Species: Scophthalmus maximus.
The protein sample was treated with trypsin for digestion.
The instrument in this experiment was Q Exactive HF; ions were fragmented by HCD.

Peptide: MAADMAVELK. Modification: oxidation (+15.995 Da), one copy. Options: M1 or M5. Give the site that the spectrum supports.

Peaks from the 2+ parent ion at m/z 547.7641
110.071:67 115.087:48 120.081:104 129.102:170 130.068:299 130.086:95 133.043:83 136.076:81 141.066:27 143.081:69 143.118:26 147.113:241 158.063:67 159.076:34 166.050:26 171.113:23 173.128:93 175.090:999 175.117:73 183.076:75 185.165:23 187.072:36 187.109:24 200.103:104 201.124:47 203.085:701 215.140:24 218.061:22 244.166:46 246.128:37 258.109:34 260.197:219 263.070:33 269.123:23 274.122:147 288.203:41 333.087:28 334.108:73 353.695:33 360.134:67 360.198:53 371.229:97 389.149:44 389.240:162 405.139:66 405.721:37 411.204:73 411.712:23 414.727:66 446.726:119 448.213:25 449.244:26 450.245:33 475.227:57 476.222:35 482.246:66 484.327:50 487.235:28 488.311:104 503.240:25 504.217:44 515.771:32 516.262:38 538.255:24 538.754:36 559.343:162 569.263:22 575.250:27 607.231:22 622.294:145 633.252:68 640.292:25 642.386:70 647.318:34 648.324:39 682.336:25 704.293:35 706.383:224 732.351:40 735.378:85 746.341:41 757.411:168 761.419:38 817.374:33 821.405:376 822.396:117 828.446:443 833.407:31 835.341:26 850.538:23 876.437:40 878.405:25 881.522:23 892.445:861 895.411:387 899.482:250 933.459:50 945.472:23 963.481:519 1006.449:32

M5 is the site: MAADM[+15.9949]AVELK. Modification at M5 explains b2 at 203.085, y8 at 892.445 and y9 at 963.481; modification at M1 does not.

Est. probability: 0.99
Identified fragments: 115.09 internal AA-CO, 129.10 y1-H2O, 130.09 y1-NH3, 143.08 internal AA, 143.12 internal AV-CO, 147.11 y1, 159.08 internal AD-CO, 171.11 internal AV, 175.09 a2, 187.07 internal AD, 203.09 b2, 246.13 a3, 258.11 internal AAD, 260.20 y2, 263.07 internal DM[+15.9949], 274.12 b3, 334.11 internal ADM[+15.9949], 353.70 y6 2+, 371.23 y3-H2O, 389.15 b4, 389.24 y3, 411.20 y7 2+, 414.73 y8-CH4SO 2+, 446.73 y8 2+, 450.25 y9-CH4SO 2+, 482.25 y9 2+, 488.31 y4, 538.75 precursor-H2O 2+, 559.34 y5, 642.39 y6-CH4SO, 706.38 y6, 757.41 y7-CH4SO, 821.41 y7, 828.45 y8-CH4SO, 835.34 b8, 892.45 y8, 899.48 y9-CH4SO, 945.47 y9-H2O, 963.48 y9
Another precursor seems to contribute: AQC[+57.0215]LFDANR (2+, m/z 547.76): 175.12 y1, 200.10 b2, 360.13 b3, 360.20 y3, 475.23 y4, 622.29 y5, 735.38 y6, 895.41 y7